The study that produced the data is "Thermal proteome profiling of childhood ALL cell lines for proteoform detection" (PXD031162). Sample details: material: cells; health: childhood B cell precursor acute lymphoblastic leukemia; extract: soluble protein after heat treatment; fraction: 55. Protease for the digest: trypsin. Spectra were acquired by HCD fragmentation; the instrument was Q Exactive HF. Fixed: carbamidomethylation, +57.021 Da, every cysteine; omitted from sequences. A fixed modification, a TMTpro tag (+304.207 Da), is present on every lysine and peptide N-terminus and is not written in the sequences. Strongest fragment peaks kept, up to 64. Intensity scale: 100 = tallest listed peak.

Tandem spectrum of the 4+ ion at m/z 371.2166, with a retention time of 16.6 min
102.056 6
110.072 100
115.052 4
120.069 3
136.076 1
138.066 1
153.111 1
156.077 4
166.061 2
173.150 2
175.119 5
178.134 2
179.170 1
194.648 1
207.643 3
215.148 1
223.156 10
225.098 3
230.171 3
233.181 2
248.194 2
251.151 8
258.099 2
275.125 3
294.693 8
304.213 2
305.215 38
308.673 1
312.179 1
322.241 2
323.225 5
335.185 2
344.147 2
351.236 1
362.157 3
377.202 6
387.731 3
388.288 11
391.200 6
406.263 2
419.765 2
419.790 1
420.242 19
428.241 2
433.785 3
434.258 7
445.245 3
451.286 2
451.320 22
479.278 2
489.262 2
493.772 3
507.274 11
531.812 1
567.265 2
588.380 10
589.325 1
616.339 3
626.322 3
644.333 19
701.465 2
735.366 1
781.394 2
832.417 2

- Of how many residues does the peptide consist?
  The peptide is 7 residues long.

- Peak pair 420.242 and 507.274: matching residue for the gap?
  Spacing 87.032 -> serine (S), residue mass 87.032.

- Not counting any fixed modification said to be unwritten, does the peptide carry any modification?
  Yes. To report: deamidation on N1.

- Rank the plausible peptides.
  1) N(deam)SHHIHK | near certain, 99%

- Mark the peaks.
  110.072 [imm(H)]; 223.156 [internal-HI-CO]; 225.098 [internal-SH]; 251.151 [internal-HI]; 275.125 [internal-HH]; 294.693 [y2++]; 305.215 [cleaved tag]; 344.147 [internal-SHH-H2O]; 351.236 [y3++]; 362.157 [internal-SHH]; 391.200 [b4++]; 419.765 [y4++]; 420.242 [b1]; 451.320 [y1]; 479.278 [a2]; 489.262 [b2-H2O]; 507.274 [b2]; 531.812 [y6++]; 588.380 [y2]; 616.339 [a3]; 626.322 [b3-H2O]; 644.333 [b3]; 701.465 [y3]; 781.394 [b4]

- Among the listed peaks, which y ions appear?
  y1, y2, y3, y4 and y6.

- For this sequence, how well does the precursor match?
  Error in ppm: -1.5 (calculated m/z 371.2172).

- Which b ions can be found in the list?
  b1, b2, b3 and b4.